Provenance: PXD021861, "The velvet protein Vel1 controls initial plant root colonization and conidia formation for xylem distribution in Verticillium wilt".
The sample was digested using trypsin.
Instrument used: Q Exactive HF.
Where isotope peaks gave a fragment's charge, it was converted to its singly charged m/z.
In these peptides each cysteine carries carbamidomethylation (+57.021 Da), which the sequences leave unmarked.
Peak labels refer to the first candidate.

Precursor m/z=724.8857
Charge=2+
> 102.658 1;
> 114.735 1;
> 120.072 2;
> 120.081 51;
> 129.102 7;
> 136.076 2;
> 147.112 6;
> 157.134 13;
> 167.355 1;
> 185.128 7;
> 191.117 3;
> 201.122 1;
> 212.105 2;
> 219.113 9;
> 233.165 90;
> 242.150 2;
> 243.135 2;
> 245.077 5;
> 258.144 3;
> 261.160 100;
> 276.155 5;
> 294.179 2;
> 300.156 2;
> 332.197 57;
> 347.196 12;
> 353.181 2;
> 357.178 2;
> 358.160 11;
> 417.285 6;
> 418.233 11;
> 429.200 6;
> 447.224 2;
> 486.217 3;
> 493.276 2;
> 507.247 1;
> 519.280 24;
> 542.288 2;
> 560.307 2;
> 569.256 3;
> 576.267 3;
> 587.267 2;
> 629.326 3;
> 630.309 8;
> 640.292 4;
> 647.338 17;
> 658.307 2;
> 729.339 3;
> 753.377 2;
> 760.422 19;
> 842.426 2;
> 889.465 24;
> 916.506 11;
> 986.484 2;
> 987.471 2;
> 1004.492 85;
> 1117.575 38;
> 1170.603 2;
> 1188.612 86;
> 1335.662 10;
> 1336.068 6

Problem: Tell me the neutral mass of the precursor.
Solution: 1447.757 Da, the result of (m/z minus 1.00728) times 2.

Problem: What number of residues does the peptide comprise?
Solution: The peptide has 13 residues.

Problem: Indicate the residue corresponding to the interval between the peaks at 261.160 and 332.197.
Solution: They sit 71.037 apart, and that matches alanine (A) (residue mass 71.037).

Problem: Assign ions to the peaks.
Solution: 147.112 y1 +K, 276.155 y2 +E, 347.196 y3 +A, 418.233 y4 +A, 519.280 y5 +T, 647.338 y6 +Q, 760.422 y7 +L, 889.465 y8 +E, 1004.492 y9 +D, 1117.575 y10 +I, 1188.612 y11 +A, 261.160 b2 +IF, 332.197 b3 +A, 560.307 b5 +ID, 129.102 y1-H2O, 258.144 y2-H2O, 629.326 y6-H2O, 630.309 y6-NH3, 986.484 y9-H2O, 987.471 y9-NH3, 1170.603 y11-H2O, 233.165 a2, 157.134 int(AI-CO), 185.128 int(AI), 191.117 int(FA-CO), 219.113 int(FA), 242.150 int(LQ), 243.135 int(EL), 245.077 int(DE), 300.156 int(AID), 358.160 int(IDE), 429.200 int(AIDE), 447.224 int(FAID), 486.217 int(DELQ), 120.081 immonium F

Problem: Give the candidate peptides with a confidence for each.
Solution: IFAIDELQTAAEK
Assignment confidence: 99%